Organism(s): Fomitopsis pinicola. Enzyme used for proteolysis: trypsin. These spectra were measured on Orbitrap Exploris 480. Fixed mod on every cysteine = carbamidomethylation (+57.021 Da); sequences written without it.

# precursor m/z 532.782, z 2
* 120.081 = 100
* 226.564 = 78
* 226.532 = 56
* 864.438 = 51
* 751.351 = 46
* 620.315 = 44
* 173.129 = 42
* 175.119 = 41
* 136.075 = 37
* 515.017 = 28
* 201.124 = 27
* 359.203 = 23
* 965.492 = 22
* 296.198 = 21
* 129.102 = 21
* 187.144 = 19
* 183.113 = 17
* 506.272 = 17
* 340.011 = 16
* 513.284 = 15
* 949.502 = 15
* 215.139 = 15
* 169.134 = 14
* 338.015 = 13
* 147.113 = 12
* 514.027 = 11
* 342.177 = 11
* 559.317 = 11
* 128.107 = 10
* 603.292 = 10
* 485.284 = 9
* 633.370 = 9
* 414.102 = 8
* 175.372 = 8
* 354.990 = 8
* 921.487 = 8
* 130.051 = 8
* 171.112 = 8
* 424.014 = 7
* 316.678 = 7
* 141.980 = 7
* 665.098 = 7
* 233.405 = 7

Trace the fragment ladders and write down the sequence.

Precursor record: m/z 532.782 | charge 2+ | neutral mass 1063.549 Da.

y series, read from the C-terminus, beginning at water plus a proton (19.018):
y1 175.119: +156.101 = R
y3 359.203: +184.084 = a gap that fits P + S (order open)
y4 506.272: +147.069 = F
y5 620.315: +114.043 = N
y6 751.351: +131.036 = M
y7 864.438: +113.087 = L/I
y8 965.492: +101.054 = T
Delta (MH+ - last y): 99.06 = V

These singly charged ions give only part of the sequence: VTLMNF{184.084}R. Any L could be I.

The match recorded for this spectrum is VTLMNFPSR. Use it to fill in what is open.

184.084 = PS (calculated 184.085)
Peptide mass: 1063.548 Da (calculated).

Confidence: confident
Interpreted peaks: 120.081 (imm. F), 173.129 (a2), 175.119 (y1), 183.113 (b2-H2O), 187.144 (internal TL-CO), 201.124 (b2), 215.139 (internal TL), 296.198 (b3-H2O), 342.177 (y3-NH3), 359.203 (y3), 506.272 (y4), 603.292 (y5-NH3), 620.315 (y5), 751.351 (y6), 864.438 (y7), 965.492 (y8)